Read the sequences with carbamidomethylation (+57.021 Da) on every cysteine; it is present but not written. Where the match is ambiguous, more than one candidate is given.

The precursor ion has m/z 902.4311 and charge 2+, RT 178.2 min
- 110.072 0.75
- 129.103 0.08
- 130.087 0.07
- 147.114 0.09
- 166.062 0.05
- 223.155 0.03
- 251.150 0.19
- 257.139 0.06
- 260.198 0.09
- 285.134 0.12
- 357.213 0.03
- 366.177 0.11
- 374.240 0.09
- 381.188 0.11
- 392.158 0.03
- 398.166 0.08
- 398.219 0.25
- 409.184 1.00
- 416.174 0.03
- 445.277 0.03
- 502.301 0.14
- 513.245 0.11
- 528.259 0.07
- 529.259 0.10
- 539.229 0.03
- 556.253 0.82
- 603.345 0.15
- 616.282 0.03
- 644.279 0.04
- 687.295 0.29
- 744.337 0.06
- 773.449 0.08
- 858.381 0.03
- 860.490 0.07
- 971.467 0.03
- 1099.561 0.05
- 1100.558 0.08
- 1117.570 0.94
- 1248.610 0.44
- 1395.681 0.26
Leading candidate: [Carbamyl]-DIHFMPCSGLTGANLK
Conf.: 70%
Other possibilities: [Carbamyl]-DIHFMPCSGLTGANIK (prob. 30%)
Matched peaks (first sequence):
b3: 409.184
y11: 1117.570
b4: 556.253
imm. H: 110.072
y12: 1248.610
b5: 687.295
y13: 1395.681
int. IHF: 398.219
int. IH: 251.150
y6: 603.345
y5: 502.301
int. HF: 285.134
a3: 381.188
int. IHFM: 529.259
y1: 147.114
y2: 260.198
y3: 374.240
y8: 773.449
y11-NH3: 1100.558
y1-H2O: 129.103
y9: 860.490
a4: 528.259
y1-NH3: 130.087
int. HF-CO: 257.139
y11-H2O: 1099.561
int. HFM: 416.174
int. PCSGLT: 616.282
int. IH-CO: 223.155
y4: 445.277
y3-NH3: 357.213

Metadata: Sample organism: Homo sapiens. Experimental condition: strain: HEK293T; material: cells; method: Q Exactive, data-dependent MS/MS. Peptides were produced with trypsin as the protease. Peptides were fragmented with HCD.